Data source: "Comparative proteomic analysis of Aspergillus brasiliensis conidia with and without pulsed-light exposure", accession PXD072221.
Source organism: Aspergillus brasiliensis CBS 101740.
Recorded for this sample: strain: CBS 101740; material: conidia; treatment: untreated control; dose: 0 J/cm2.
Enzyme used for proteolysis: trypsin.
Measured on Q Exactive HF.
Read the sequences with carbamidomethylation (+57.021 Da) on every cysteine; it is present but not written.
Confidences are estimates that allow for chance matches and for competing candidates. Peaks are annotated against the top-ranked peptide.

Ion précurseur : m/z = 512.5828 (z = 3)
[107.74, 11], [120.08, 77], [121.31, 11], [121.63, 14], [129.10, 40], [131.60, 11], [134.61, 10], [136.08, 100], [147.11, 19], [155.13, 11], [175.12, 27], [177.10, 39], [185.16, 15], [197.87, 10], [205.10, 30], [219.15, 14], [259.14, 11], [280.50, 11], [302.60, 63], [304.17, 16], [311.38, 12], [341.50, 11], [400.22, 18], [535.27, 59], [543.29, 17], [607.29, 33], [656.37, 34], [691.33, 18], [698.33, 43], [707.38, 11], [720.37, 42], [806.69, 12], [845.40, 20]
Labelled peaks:
| m/z | ion |
|---|---|
| 136.08 | imm(Y) |
| 120.08 | imm(F) |
| 535.27 | y4 |
| 698.33 | y5 |
| 175.12 | y1 |
| 845.40 | y6 |
| 400.22 | b4 |
| 691.33 | b6 |
Peptide: KDGVYQFYSLCR
Conf.: 90%
Formula: C69H102N18O20S
Mass error: +1.8 ppm
Share of listed intensity explained: 42%
Bonds covered: 5 of 11
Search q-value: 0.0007
Order taken from the database: K1-V4, Y5-Q6, S9-C11